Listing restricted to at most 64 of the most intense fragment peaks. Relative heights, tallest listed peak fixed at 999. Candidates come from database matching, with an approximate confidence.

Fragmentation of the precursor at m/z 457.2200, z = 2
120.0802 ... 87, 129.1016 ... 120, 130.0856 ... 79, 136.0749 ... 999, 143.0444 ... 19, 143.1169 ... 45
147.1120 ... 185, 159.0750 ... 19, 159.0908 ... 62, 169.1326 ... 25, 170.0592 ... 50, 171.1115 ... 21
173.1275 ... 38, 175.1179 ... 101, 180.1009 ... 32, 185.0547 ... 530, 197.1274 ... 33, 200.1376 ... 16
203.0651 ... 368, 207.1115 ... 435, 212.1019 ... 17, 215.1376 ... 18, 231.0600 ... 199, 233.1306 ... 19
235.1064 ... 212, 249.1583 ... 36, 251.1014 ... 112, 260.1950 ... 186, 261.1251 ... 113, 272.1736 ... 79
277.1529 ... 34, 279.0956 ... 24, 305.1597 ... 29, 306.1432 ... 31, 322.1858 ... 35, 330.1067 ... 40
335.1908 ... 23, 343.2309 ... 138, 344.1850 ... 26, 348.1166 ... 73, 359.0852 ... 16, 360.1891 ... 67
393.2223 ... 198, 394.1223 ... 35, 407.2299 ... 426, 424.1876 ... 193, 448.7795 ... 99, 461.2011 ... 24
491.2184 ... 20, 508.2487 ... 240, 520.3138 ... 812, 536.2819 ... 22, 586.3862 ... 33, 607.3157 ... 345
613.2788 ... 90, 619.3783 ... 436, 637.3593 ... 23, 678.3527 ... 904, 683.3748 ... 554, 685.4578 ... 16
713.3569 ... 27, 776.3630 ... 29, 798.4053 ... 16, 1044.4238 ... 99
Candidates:
1. DDYLM[Oxidation]IK [0.99]
Modified residues: oxidation on M5; Molecular formula: C40H64N8O14S; Intensity explained: 54%; Bond coverage: 6 of 6; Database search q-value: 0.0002; Observed mass: 912.425 Da; Stretches of unproven order: none
Marked peaks: immonium Y = 136.0749 | y4+ = 520.3138 | y5+ = 683.3748 | y5-CH4SO+ = 619.3783 | y3+ = 407.2299 | a2+ = 203.0651 | b2+ = 231.0600 | internal YLM[Oxidation] = 424.1876 | y2+ = 260.1950 | y1+ = 147.1120 | y3-CH4SO+ = 343.2309 | y1-H2O+ = 129.1016 | internal LM[Oxidation] = 261.1251 | internal DY-CO = 251.1014 | y1-NH3+ = 130.0856 | internal YL-CO = 249.1583 | b3+ = 394.1223 | internal YL = 277.1529 | internal DY = 279.0956 | internal LM[Oxidation]-CO = 233.1306 | y6+ = 798.4053

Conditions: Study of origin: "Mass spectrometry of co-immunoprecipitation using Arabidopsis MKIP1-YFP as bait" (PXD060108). This sample is of Arabidopsis thaliana origin. Sample details: strain: Col-0; extract: anti-YFP co-immunoprecipitate. Protein cleavage by trypsin. Recorded on Q Exactive. Where isotope peaks gave a fragment's charge, it was converted to its singly charged m/z.